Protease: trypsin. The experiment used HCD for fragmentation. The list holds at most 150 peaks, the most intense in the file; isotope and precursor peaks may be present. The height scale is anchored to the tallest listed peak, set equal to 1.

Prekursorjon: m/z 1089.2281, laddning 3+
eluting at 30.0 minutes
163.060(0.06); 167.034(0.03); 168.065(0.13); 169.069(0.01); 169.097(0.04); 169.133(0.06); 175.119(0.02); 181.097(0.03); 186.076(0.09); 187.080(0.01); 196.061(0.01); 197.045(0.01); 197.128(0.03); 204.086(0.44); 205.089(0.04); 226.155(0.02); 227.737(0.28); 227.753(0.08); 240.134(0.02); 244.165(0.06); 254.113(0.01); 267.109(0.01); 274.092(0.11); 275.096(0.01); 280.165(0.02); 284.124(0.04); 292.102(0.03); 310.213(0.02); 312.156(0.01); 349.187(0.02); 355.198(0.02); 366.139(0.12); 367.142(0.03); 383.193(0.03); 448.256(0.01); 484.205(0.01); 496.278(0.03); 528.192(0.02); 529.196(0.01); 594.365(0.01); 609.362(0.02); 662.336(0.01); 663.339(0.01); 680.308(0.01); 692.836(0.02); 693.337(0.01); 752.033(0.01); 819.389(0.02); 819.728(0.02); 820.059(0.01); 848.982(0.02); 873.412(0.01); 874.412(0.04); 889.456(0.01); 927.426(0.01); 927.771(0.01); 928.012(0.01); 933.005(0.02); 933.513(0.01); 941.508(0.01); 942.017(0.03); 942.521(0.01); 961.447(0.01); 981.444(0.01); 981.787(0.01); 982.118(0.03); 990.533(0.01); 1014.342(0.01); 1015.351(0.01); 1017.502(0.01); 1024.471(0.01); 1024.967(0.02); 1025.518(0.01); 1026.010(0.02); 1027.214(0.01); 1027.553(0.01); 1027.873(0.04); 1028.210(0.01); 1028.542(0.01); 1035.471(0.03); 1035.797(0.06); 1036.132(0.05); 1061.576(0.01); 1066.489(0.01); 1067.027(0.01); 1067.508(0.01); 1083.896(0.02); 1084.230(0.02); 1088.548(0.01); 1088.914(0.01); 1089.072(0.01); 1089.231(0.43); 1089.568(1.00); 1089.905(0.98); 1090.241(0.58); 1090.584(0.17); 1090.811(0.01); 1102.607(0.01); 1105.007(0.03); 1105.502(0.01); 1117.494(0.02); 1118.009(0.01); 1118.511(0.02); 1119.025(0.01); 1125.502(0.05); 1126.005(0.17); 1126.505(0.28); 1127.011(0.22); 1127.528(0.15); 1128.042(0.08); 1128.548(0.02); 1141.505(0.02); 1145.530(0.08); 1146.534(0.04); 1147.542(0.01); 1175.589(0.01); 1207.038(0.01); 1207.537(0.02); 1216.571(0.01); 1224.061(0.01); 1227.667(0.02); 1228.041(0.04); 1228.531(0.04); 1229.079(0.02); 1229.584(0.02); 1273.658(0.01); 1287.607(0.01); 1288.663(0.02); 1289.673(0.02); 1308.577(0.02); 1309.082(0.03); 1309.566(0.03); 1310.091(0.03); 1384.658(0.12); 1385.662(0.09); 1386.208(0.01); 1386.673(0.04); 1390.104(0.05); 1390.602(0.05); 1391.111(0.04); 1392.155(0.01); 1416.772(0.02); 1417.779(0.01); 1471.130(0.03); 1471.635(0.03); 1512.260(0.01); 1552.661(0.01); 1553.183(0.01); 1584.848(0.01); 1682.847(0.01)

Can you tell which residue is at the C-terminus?
The residue is lysine (K).

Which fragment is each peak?
y2-H2O 226.155; y2 244.165; b3 284.124; y3-H2O 355.198; b4 383.193; b5 496.278; b6 609.362; y6 662.336; y6 13C 663.339; y14²⁺ 692.836; y14²⁺ 13C 693.337; y8 874.412; b18-NH3²⁺ 933.005; b18-NH3²⁺ 13C 933.513; b18²⁺ 941.508; b18²⁺ 13C 942.017; b18²⁺ 13C2 942.521; y9 961.447; parent³⁺ 1089.231; parent³⁺ 13C 1089.568; parent³⁺ 13C2 1089.905; parent³⁺ 13C3 1090.241; y11-H2O 1127.528; y11 1145.530; y11 13C 1146.534; y11 13C2 1147.542; b11 1175.589; y12 1216.571; y13 1287.607; b12 1288.663; b12 13C 1289.673; y14 1384.658; y14 13C 1385.662; y14 13C2 1386.673; b13 1416.772; b13 13C 1417.779; b15 1584.848

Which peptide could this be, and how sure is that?
ADPVLLNNHSNLKPAPTVPAAPSSPDTTSEPK (99%)

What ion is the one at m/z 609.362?
m/z 609.362 is labelled b6, which refers to the first 6 residues (ADPVLL), charge 1+.